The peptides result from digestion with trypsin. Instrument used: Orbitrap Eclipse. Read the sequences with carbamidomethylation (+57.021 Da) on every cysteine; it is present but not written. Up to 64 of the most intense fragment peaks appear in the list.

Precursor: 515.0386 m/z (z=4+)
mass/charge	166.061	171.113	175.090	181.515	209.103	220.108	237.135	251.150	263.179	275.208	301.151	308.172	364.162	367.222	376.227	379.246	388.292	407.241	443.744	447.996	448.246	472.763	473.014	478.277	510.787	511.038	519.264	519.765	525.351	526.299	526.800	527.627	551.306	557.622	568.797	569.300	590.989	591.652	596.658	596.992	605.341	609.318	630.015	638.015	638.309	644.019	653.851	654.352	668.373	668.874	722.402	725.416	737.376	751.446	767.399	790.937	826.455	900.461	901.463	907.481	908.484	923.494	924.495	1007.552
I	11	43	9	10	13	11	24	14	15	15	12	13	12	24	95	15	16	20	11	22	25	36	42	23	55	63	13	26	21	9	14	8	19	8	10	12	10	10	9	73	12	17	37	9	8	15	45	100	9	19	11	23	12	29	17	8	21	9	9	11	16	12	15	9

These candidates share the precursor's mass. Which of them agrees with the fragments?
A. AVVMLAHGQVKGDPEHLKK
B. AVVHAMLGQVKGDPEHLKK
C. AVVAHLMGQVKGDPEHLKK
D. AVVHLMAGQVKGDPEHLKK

B, peptide AVVHAMLGQVKGDPEHLKK. How many b and y ions does each candidate match? 15 for A, 18 for B, 16 for C and 16 for D.

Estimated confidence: secure
Peaks accounted for:
- y2, 275.208
- y3, 388.292
- y4, 525.351
- y4^2, 263.179
- y6, 751.446
- y6^2, 376.227
- y6^3, 251.150
- y8, 923.494
- y9^2, 526.299
- y12^2, 668.373
- y16^3, 596.658
- b2, 171.113
- b4, 407.241
- b5, 478.277
- b6, 609.318
- b7, 722.402
- b9, 907.481
- b13^2, 653.851
- y6-H2O^2, 367.222
- a4, 379.246
- prec-NH3^4, 510.787
- int(KGD), 301.151
- int(VHA), 308.172
- int(PEH), 364.162
- int(PEHLK), 605.341
- prec-NH3^4 iso1, 511.038